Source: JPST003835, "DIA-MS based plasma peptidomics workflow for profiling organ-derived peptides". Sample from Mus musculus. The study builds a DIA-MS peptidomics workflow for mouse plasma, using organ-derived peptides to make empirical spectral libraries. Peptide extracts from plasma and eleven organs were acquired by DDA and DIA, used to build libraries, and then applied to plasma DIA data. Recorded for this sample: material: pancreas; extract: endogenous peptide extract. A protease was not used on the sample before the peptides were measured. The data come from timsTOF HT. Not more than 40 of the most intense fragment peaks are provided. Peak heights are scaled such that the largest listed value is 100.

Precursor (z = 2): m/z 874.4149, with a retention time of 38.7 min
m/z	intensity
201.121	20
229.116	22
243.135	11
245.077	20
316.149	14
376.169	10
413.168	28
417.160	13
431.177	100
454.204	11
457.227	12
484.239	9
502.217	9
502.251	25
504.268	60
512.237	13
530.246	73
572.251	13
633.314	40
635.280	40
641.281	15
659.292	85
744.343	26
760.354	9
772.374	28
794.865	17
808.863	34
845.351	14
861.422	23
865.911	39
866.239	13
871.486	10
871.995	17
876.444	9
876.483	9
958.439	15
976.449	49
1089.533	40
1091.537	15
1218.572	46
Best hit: DLSDVELDDLEKDEL
Reliability: high
Modifications: none; Molecular formula: C73H118N16O33; Calculated mass: 1746.8047 Da; Share of listed intensity explained: 78%; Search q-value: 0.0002; Protein match: Protein disulfide-isomerase A6 (Pdia6, Q922R8); Protein positions: 426-440; Protein's organism: Mus musculus; Order taken from the database: D1-L2, D9-L10
Assigned peaks:
m/z 376.169: y3
m/z 504.268: y4
m/z 633.314: y5
m/z 861.422: y7
m/z 976.449: y8
m/z 1089.533: y9
m/z 1218.572: y10
m/z 760.354: y13++
m/z 229.116: b2
m/z 316.149: b3
m/z 431.177: b4
m/z 530.246: b5
m/z 659.292: b6
m/z 772.374: b7
m/z 744.343: b13++
m/z 808.863: b14++
m/z 243.135: y2-H2O
m/z 958.439: y8-H2O
m/z 413.168: b4-H2O
m/z 512.237: b5-H2O
m/z 641.281: b6-H2O
m/z 201.121: a2
m/z 502.251: a5
m/z 245.077: internal DE
m/z 457.227: internal DVEL
m/z 502.217: internal EKDE